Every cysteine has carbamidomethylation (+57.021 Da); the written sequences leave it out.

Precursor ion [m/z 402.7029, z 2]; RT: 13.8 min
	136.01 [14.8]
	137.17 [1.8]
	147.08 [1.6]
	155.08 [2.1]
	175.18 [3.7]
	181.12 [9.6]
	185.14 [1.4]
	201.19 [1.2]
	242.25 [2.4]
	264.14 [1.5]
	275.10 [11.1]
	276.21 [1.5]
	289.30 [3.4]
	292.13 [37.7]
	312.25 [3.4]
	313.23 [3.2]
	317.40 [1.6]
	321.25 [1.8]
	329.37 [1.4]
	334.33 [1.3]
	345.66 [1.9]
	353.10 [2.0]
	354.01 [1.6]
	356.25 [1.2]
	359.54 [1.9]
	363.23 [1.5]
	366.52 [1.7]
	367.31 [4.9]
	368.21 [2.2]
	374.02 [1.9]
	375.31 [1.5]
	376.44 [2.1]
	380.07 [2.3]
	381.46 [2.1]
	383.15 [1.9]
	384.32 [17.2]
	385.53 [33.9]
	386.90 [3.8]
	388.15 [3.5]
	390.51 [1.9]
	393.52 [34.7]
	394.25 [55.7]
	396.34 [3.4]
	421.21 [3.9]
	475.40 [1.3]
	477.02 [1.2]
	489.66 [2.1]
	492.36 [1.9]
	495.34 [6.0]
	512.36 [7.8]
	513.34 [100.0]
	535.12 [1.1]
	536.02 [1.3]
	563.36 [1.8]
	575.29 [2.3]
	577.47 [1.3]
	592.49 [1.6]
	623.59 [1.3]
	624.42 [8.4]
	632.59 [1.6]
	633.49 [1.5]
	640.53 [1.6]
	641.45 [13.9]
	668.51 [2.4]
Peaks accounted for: {"y1": 155.08, "y2": 242.25, "b2-NH3": 275.10, "b2": 292.13, "y3": 313.23, "y4-NH3": 367.31, "y4": 384.32, "parent-H2O^2+": 393.52, "b3": 421.21, "y5-H2O": 495.34, "y5": 513.34, "y6-NH3": 624.42, "y6": 641.45}
Matches:
1. YQEAASK[Label:13C(6)15N(2)] (prob. 99%)
Elemental formula: C28[13C]6H53N7[15N]2O13 | Matched intensity: 54% | Order not shown by the fragments: none

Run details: In terms of species, the sample is from Staphylococcus aureus subsp. aureus str. Newman. Protein cleavage by trypsin. MS2 fragmentation method: CID. Expect fragment mass errors of up to 0.5 m/z.